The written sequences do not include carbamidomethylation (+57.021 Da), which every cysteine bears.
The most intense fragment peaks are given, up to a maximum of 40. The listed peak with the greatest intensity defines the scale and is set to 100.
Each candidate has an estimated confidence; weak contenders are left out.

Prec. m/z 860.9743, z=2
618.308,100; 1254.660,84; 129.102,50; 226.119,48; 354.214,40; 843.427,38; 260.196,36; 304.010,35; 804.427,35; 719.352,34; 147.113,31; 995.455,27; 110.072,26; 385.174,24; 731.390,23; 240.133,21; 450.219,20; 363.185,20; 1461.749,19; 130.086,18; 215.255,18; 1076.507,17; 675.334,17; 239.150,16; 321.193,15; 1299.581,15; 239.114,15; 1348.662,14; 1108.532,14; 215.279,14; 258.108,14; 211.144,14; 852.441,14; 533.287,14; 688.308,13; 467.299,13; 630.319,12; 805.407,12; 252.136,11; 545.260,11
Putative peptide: IPQKPHTCLITGDIK
Est. probability: 90%
Chemical formula: C76H129N21O22S; Monoisotopic mass: 1719.9342 Da; Precursor error: -0.1 ppm; Bond coverage: 6 of 14; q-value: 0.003; Neutral mass: 1719.934 Da; Residues whose order the peaks leave open: Q3-K4, P5-I10, T11-D13
Ion assignments:
y1: 147.113
y2: 260.196
y5: 533.287
y11: 1254.660
y14 2+: 804.427
b2: 211.144
b4: 467.299
b13: 1461.749
b13 2+: 731.390
y1-H2O: 129.102
y1-NH3: 130.086
b3-H2O: 321.193
internal PQK: 354.214
imm H: 110.072

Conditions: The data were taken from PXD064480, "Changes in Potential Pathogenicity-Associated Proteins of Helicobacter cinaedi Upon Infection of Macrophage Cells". The sample is from Helicobacter cinaedi CCUG 18818 = ATCC BAA-847. Conditions of this sample: strain: ATCC BAA-847. The enzyme used for digestion was trypsin. Instrument of acquisition: Q Exactive HF.